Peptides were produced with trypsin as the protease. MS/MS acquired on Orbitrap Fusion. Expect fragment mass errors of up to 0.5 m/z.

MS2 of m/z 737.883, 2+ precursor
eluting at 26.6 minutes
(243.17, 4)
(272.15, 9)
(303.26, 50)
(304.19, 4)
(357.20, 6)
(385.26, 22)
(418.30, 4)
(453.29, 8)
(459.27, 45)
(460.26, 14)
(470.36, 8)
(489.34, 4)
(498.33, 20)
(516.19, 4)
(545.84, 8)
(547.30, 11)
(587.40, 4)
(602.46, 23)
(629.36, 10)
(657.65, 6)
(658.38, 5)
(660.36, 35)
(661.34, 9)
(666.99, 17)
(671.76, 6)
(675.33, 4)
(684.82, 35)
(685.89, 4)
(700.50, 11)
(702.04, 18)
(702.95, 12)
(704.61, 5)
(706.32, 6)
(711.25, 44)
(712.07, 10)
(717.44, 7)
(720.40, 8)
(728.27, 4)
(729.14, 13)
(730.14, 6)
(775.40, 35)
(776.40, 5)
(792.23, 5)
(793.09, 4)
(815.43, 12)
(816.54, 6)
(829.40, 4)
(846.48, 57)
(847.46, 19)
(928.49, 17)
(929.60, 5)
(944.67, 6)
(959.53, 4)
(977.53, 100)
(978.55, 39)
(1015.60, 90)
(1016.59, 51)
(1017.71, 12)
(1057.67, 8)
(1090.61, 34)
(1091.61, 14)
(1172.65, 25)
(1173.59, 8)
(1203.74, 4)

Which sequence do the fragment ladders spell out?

The uncharged mass of the precursor at m/z 737.883 (2+) is 1473.751 Da.

y fragments, read from the C-terminus, starting with one water and one proton (19.018):
y2 303.26: +284.24 = a gap that may be F + H, or H + M(+15.99), or K/Q + R (this step gives no order)
y3 418.30: +115.04 = D
y4 547.30: +129.00 = E
y5 660.36: +113.06 = L/I
y6 775.40: +115.04 = D
y7 846.48: +71.08 = A
y8 977.53: +131.05 = M
y9 1090.61: +113.08 = L/I
y10 1203.74: +113.13 = L/I
The whole peptide (MH+) lies 271.02 above the last y ion, matching a gap that may be D + R (this step gives no order)

b series, read from the N-terminus, starting from a proton (1.007):
b? 272.15: +271.14 = a gap that may be D + R (this step gives no order)
b? 385.26: +113.11 = L/I
b? 498.33: +113.07 = L/I
b? 629.36: +131.03 = M
b? 700.50: +71.14 = A
b? 815.43: +114.93 = D
b? 928.49: +113.06 = L/I
b? 1057.67: +129.18 = E
b? 1172.65: +114.98 = D
Gap between the last b ion and the whole peptide (MH+, less water): 284.10 = a gap that may be F + H, or H + M(+15.99), or K/Q + R (this step gives no order)

These singly charged ions give only part of the sequence: [271.14 Da]LLMADLED[284.24 Da]. Any L could be I.

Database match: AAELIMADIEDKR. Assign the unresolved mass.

The gap of 271.14 is AAE, calculated 271.117.
The gap of 284.24 is KR, calculated 284.196.
The whole peptide comes to 1473.750 Da, against 1473.751 measured.

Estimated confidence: high
Labelled peaks: 272.15: b(3)+ | 303.26: y(2)+ | 357.20: a(4)+ | 385.26: b(4)+ | 418.30: y(3)+ | 470.36: a(5)+ | 489.34: y(8)++ | 498.33: b(5)+ | 545.84: y(9)++ | 547.30: y(4)+ | 602.46: y(10)++ | 629.36: b(6)+ | 660.36: y(5)+ | 661.34: y(5)+ isotope | 666.99: y(11)++ | 700.50: b(7)+ | 729.14: prec-H2O++ | 775.40: y(6)+ | 776.40: y(6)+ isotope | 815.43: b(8)+ | 816.54: b(8)+ isotope | 829.40: y(7)-NH3+ | 846.48: y(7)+ | 847.46: y(7)+ isotope | 928.49: b(9)+ | 929.60: b(9)+ isotope | 959.53: y(8)-H2O+ | 977.53: y(8)+ | 978.55: y(8)+ isotope | 1057.67: b(10)+ | 1090.61: y(9)+ | 1091.61: y(9)+ isotope | 1172.65: b(11)+ | 1173.59: b(11)+ isotope | 1203.74: y(10)+